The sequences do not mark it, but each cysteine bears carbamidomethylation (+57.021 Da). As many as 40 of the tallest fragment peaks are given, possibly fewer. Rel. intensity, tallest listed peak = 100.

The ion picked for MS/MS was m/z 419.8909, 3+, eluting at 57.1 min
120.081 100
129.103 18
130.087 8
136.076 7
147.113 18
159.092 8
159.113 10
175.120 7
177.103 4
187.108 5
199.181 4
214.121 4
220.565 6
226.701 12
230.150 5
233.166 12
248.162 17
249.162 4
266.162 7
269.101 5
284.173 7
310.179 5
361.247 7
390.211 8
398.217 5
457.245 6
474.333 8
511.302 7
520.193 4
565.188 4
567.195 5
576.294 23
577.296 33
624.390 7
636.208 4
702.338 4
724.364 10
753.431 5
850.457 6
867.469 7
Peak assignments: y1 (147.113) | y2 (284.173) | y3 (398.217) | y4 (511.302) | y5 (624.390) | y6 (753.431) | y7 (867.469) | y1-H2O (129.103) | y1-NH3 (130.087) | y2-H2O (266.162) | a2 (177.103) | int(SV-CO) (159.113) | int(SV) (187.108) | int(VN) (214.121) | immonium F (120.081)
Putative peptide: FGSVNELLNHK (confidence 99%)
Modified residues: none
Theoretical neutral mass: 1256.6513 Da
Mass error: -0.4 ppm
Bonds covered: 7 of 10
Source protein: Zinc finger protein Rlf (RLF, Q13129)
Observed mass: 1256.651 Da

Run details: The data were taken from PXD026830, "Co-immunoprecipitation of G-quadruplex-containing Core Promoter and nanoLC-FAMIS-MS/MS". This one is from Homo sapiens. The peptides come from proteins digested with trypsin. How were the spectra acquired? On Orbitrap Exploris 480, using HCD.